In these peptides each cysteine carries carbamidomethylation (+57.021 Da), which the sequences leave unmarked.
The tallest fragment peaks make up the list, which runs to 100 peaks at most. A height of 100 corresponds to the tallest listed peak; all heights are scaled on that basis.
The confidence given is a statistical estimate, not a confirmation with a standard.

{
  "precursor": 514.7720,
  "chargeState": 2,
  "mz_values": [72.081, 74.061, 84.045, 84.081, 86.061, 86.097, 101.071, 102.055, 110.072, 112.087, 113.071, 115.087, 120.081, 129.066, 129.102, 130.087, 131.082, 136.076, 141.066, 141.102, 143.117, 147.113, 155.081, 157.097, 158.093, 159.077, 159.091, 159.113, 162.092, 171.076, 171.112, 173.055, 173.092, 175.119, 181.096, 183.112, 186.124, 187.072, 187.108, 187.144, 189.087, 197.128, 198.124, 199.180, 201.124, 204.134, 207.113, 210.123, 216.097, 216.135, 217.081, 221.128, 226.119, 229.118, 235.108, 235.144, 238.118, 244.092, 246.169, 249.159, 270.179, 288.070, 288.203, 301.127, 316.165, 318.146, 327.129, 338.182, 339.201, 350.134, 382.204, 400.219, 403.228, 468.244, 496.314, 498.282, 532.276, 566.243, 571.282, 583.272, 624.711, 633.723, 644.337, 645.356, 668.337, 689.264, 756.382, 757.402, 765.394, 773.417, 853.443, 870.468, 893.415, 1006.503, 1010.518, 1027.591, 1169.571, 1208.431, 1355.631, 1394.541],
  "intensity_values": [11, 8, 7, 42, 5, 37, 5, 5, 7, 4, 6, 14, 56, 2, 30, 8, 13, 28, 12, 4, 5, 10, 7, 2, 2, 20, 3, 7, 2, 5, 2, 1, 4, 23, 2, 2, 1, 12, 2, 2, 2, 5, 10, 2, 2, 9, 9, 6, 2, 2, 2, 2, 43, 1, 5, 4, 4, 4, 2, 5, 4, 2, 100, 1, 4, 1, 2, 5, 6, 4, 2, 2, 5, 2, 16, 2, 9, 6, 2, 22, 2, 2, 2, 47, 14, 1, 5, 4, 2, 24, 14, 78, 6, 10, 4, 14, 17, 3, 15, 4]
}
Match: GTPQLEDIR
Match confidence: firm, 99%
Also possible: none found
PTMs: none
Precursor error: -0.4 ppm
Share of listed intensity explained: 45%
Bond coverage: 7 of 8
Organism: Verticillium dahliae
Observed mass: 1027.529 Da
Order not shown by the fragments: G1-T2
Interpreted peaks:
m/z 288.20: y2
m/z 870.47: y7
m/z 645.36: y5
m/z 86.10: imm(L/I)
m/z 773.42: y6
m/z 175.12: y1
m/z 583.27: int. PQLED
m/z 159.08: b2
m/z 853.44: y7-NH3
m/z 131.08: a2
m/z 141.07: b2-H2O
m/z 532.28: y4
m/z 74.06: imm(T)
m/z 84.05: imm(E-H2O)
m/z 339.20: int. PQL
m/z 102.06: imm(E)
m/z 101.07: imm(Q)
m/z 756.38: y6-NH3
m/z 403.23: y3
m/z 112.09: imm(R-NH3)
m/z 238.12: b3-H2O
m/z 158.09: y1-NH3
m/z 468.24: int. PQLE

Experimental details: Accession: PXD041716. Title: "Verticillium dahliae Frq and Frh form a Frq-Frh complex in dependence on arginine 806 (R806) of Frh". The sample was prepared from Verticillium dahliae JR2. The sample: strain: JR2; material: mycelium; medium: simulated xylem medium; time: 2 days; extract: GFP pull-down eluate. Digest: trypsin. Data were collected on Q Exactive HF. Where isotope peaks gave a fragment's charge, it was converted to its singly charged m/z.